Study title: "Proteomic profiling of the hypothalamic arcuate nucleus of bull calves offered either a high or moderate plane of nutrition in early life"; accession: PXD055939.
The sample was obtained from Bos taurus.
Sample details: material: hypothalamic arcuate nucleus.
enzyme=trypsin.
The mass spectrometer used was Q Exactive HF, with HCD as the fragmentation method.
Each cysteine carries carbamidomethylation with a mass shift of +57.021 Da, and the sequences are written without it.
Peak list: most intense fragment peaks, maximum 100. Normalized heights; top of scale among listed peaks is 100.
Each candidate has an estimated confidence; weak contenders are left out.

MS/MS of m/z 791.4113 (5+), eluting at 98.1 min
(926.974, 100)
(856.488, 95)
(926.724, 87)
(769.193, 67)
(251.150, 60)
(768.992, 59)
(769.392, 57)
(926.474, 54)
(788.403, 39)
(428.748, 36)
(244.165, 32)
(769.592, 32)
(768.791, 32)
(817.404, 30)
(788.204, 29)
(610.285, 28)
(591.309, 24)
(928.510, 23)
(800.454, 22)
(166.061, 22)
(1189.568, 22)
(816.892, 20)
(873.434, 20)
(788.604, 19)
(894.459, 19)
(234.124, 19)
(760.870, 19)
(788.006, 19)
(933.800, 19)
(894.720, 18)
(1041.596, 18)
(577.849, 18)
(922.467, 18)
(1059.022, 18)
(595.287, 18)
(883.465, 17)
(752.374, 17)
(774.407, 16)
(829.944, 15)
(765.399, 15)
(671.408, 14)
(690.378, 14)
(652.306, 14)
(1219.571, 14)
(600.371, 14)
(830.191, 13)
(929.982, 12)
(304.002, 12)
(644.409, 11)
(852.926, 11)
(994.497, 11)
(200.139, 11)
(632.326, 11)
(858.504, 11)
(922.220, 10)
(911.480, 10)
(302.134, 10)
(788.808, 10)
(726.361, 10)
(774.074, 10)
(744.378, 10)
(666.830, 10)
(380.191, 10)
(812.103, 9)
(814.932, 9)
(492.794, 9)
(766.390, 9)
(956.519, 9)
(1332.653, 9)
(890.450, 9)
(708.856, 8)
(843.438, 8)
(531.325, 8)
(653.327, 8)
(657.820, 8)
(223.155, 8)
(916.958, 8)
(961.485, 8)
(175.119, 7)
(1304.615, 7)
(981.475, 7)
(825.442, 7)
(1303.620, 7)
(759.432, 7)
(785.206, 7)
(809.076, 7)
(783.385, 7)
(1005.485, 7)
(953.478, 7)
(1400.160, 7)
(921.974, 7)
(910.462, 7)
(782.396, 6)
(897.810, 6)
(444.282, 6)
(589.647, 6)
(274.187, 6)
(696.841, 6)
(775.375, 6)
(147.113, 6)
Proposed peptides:
1) IHEEEVRELQEQLAQQQVHVEMDVAKPDLTAALR - 99%
Mods: none
Chemical formula: C169H278N50O57S
Theoretical neutral mass: 3952.0113 Da
Precursor error: +2.2 ppm
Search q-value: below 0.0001
Organism: Bos taurus
Neutral mass: 3952.020 Da
Peaks accounted for: 175.12 = y(1); 223.16 = a(2); 251.15 = b(2); 380.19 = b(3); 428.75 = y(8)^2; 492.79 = y(9)^2; 531.33 = y(5); 577.85 = y(11)^2; 644.41 = y(6); 696.84 = b(11)^2; 759.43 = y(7); 760.87 = b(12)^2; 765.40 = y(14)^2; 768.79 = y(33)^5; 768.99 = y(33)^5 iso1; 769.19 = y(33)^5 iso2; 769.39 = y(33)^5 iso3; 774.07 = y(21)^3; 774.41 = y(21)^3 iso1; 788.01 = prec-17^5; 788.20 = prec-17^5 iso1; 788.40 = prec-17^5 iso2; 788.60 = prec-17^5 iso3; 814.93 = y(15)^2; 817.40 = b(13)^2; 852.93 = b(14)^2; 856.49 = y(8); 883.47 = y(16)^2; 916.96 = b(15)^2; 1400.16 = b(23)^2
Probable co-eluting peptide: SDVLETVVLINPSDEAVSTEVR, 3+, precursor 791.41. Ions: 274.19 = y(2); 302.13 = b(3); 591.31 = y(5); 690.38 = y(6); 744.38 = b(7); 1005.49 = y(9); 1189.57 = y(11)